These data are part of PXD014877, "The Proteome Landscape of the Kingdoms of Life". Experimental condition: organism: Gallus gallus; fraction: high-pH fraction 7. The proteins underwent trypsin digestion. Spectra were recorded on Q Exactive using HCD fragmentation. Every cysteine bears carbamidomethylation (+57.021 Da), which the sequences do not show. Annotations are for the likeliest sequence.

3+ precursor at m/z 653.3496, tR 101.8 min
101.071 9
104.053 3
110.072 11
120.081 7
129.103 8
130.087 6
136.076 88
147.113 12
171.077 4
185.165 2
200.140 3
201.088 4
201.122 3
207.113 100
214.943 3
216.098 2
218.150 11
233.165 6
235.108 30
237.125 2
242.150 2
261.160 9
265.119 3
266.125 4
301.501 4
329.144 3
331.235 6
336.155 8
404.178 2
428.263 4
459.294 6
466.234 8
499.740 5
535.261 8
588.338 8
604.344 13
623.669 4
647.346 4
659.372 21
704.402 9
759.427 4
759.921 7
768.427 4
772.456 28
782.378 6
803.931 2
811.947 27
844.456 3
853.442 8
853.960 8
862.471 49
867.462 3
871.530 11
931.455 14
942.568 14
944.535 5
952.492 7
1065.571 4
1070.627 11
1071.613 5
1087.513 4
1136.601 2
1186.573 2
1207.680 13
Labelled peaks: 147.113 [y1 +K], 218.150 [y2 +A], 331.235 [y3 +L], 459.294 [y4 +Q], 588.338 [y5 +E], 659.372 [y6 +A], 772.456 [y7 +I], 871.530 [y8 +V], 942.568 [y9 +A], 1070.627 [y10 +Q], 1207.680 [y11 +H], 604.344 [y11^2], 704.402 [y13^2 +SI], 768.427 [y14^2 +Q], 811.947 [y15^2 +S], 862.471 [y16^2 +T], 235.108 [b2 +AY], 336.155 [b3 +T], 1087.513 [b10], 1186.573 [b11 +V], 129.103 [y1-H2O], 130.087 [y1-NH3], 200.140 [y2-H2O], 201.122 [y2-NH3], 759.427 [y14-H2O^2], 759.921 [y14-NH3^2], 853.960 [y16-NH3^2], 499.740 [b9-H2O^2], 535.261 [b10-H2O^2], 207.113 [a2], 647.346 [prec-H2O^3], 201.088 [int AE], 216.098 [int SQ], 237.125 [int YT-CO], 242.150 [int QL], 265.119 [int YT], 266.125 [int HQ], 329.144 [int AEQ], 404.178 [int TSQS], 101.071 [immonium Q], 110.072 [immonium H], 136.076 [immonium Y]
Interpretation: AYTSQSIHQAVIAEQLAK
How sure: confident
Lower-ranked matches: none in contention
Theoretical neutral mass: 1957.0269 Da
Share of listed intensity explained: 83%
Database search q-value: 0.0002
Species: Gallus gallus
Stretches of unproven order: A1-Y2, S6-I7